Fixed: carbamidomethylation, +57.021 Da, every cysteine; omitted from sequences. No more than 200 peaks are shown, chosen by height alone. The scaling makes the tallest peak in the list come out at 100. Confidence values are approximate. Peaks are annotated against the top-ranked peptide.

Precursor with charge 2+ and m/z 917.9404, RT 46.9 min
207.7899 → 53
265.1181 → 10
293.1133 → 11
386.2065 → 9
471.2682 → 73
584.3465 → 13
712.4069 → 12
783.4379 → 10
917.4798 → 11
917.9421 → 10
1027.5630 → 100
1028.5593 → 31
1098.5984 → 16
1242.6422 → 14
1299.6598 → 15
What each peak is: 471.2682 [y4] | 584.3465 [y5] | 712.4069 [y7] | 783.4379 [y8] | 1027.5630 [y10] | 1098.5984 [y11] | 1242.6422 [y13] | 1299.6598 [y14] | 293.1133 [b2] | 265.1181 [a2] | 1028.5593 [y10 M+1]
Call: YEGADGGSAPFAGALPAQR
Assignment confidence: confident
Molecular formula: C80H119N23O27
Calculated mass: 1833.8646 Da
Bonds covered: 9 of 18
Protein: Uncharacterized protein (RAM_01780, A0A9R0U5T8)
Residues: 14-32
Precursor neutral mass: 1833.866 Da

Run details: The sample material stems from Amycolatopsis mediterranei S699. Sample details: material: cells. The sample was digested using trypsin. Instrument used: Q Exactive.